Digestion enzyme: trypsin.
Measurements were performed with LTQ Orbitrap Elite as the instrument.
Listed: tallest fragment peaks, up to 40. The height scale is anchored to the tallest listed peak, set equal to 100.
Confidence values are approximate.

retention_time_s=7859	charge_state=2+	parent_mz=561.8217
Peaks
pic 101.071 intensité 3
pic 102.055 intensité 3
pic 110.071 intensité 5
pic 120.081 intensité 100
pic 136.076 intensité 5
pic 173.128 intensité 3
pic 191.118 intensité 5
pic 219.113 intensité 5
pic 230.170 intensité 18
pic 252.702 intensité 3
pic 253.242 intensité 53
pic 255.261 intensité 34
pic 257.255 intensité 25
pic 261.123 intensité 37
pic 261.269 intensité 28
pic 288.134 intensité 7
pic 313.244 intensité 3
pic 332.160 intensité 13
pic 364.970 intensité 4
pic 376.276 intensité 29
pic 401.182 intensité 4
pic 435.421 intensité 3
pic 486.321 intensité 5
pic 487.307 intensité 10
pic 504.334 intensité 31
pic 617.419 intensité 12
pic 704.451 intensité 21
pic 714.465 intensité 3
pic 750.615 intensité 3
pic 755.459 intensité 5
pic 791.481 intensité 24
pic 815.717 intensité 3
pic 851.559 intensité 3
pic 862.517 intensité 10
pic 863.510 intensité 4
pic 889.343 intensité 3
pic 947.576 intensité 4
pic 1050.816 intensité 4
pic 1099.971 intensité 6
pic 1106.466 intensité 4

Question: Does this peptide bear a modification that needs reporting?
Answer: Yes. Mods: acetylation on the N-terminus and a TMT 6/10/11-plex tag on K8.

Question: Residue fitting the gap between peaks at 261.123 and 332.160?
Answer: For a gap of 71.037, the match is alanine (A), with residue mass 71.037.

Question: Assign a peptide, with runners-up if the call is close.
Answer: [+42.0106]-AFASSIQK[+229.1629] [confident, 99%]

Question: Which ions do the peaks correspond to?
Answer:
101.07  Imm-Q
120.08  Imm-F
191.12  internal FA-28
219.11  internal FA
230.17  cleaved tag
261.12  b2
332.16  b3
376.28  y1
401.18  b4-18
486.32  y2-18
487.31  y2-17
504.33  y2
617.42  y3
704.45  y4
791.48  y5
862.52  y6

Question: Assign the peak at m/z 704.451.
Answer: m/z 704.451 represents y4, namely the last 4 residues (SIQK), charge 1+.

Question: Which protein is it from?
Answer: B box-type domain-containing protein (MGAL_10B020554, A0A8B6DRJ9), residues 2 to 9; it is shared, with other genes numbering 2.

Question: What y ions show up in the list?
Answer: y1, y2, y3, y4, y5 and y6.

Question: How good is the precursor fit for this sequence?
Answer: Theoretical m/z 561.8215; mass error +0.4 ppm.